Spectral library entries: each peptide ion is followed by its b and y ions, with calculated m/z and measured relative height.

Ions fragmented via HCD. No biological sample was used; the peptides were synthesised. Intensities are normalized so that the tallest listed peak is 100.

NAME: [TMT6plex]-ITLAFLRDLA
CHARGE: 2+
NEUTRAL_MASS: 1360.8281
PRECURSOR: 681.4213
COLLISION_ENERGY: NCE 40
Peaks
1019.588=85(y(9)) 918.541=18(y(8)) 888.576=22(b(6)) 805.457=35(y(7)) 775.492=96(b(5)) 734.420=24(y(6))
636.898=15(b(9)++) 628.423=98(b(4)) 587.351=17(y(5)) 580.355=100(b(8)++) 557.386=34(b(3)) 522.842=22(b(7)++)
474.267=11(y(4)) 444.302=47(b(2)) 343.254=92(b(1))

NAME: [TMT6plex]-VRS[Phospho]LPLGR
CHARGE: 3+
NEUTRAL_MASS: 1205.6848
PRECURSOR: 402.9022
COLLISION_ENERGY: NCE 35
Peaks
555.361=25(y(5)) 488.283=2(b(6)++) 442.277=100(y(4)) 431.741=1(b(5)++) 345.224=22(y(3)) 329.239=19(b(1))
326.673=42(b(3)++) 278.184=43(y(5)++) 243.174=94(b(2)++) 232.140=14(y(2)) 221.642=31(y(4)++) 175.119=27(y(1))

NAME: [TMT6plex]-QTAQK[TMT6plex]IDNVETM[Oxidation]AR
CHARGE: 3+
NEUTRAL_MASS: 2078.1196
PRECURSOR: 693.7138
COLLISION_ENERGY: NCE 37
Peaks
843.975=6(b(11)++) 836.393=12(y(7)) 793.451=31(b(10)++) 728.930=31(b(9)++) 679.396=50(b(8)++) 658.372=25(b(4))
622.374=100(b(7)++) 564.861=25(b(6)++) 530.314=6(b(3)) 508.319=31(b(5)++) 494.239=6(y(4)) 459.276=12(b(2))
358.229=31(b(1)) 246.156=12(y(2)) 175.119=38(y(1))

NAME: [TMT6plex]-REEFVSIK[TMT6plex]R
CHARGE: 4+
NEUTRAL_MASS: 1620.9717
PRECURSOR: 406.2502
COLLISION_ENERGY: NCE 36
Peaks
977.525=13(b(6)) 791.425=11(b(4)) 618.861=21(y(8)++) 554.340=19(y(7)++) 545.808=15(b(7)++) 483.294=38(b(8)+++)
445.750=37(b(5)++) 416.284=65(y(5)++) 396.216=42(b(4)++) 366.750=85(y(4)++) 323.234=9(y(3)++) 322.682=69(b(3)++)
266.692=6(y(2)++) 258.161=12(b(2)++) 193.639=21(b(1)++) 175.119=100(y(1))

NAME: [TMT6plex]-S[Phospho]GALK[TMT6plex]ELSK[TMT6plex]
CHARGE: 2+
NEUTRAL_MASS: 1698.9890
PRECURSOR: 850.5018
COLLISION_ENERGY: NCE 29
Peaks
1303.835=21(y(8)) 1175.776=9(y(6)) 1062.692=16(y(5)) 705.434=22(y(4)) 652.421=100(y(8)++) 638.311=7(b(4))
588.392=16(y(6)++) 576.392=32(y(3)) 525.227=7(b(3)) 463.308=27(y(2)) 397.169=27(b(1)) 376.276=34(y(1))

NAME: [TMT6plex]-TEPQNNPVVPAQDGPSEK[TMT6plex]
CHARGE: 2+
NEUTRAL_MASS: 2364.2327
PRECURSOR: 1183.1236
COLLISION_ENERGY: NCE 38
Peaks
1452.790=6(y(12)) 1355.737=1(y(11)) 1256.668=8(y(10)) 1208.647=19(b(9)) 1157.600=60(y(9)) 1109.579=23(b(8))
1060.547=4(y(8)) 1010.510=10(b(7)) 989.510=6(y(7)) 913.458=39(b(6)) 861.452=14(y(6)) 799.415=20(b(5))
746.425=100(y(5)) 689.403=17(y(4)) 685.372=13(b(4)) 592.350=3(y(3)) 579.304=2(y(9)++) 557.313=5(b(3))
505.318=10(y(2)) 460.260=74(b(2)) 376.276=37(y(1)) 331.218=21(b(1))

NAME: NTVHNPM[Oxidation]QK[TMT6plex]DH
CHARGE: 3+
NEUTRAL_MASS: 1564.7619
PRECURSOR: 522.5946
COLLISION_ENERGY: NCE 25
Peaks
726.367=8(y(10)++) 705.854=23(b(10)++) 675.843=50(y(9)++) 648.340=10(b(9)++) 626.309=100(y(8)++) 566.268=10(b(5))
557.779=34(y(7)++) 500.758=33(y(6)++) 452.225=15(b(4)) 315.166=7(b(3)) 271.104=4(y(2)) 216.098=29(b(2))
156.077=28(y(1))

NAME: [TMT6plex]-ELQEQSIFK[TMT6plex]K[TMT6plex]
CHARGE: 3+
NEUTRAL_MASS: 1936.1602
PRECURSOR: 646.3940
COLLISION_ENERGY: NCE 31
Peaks
1337.819=6(y(7)) 1208.777=5(y(6)) 1204.641=6(b(8)) 1080.718=20(y(5)) 1057.573=18(b(7)) 993.686=13(y(4))
944.489=29(b(6)) 880.602=52(y(3)) 857.457=24(b(5)) 789.985=100(y(9)++) 781.453=51(b(9)++) 729.398=59(b(4))
669.413=44(y(7)++) 604.892=80(y(6)++) 600.355=34(b(3)) 540.863=42(y(5)++) 497.347=29(y(4)++) 472.297=37(b(2))
440.805=48(y(3)++) 376.276=43(y(1)) 367.270=8(y(2)++) 359.213=65(b(1))

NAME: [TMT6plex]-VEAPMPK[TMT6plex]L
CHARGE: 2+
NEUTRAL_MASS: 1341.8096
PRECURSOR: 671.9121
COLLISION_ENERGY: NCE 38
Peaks
1014.586=13(y(7)) 885.543=16(y(6)) 814.506=45(y(5)) 757.412=27(b(5)) 717.453=8(y(4)) 626.371=11(b(4))
606.365=16(b(7)++) 586.413=100(y(3)) 529.318=51(b(3)) 489.360=4(y(2)) 458.281=76(b(2)) 329.239=40(b(1))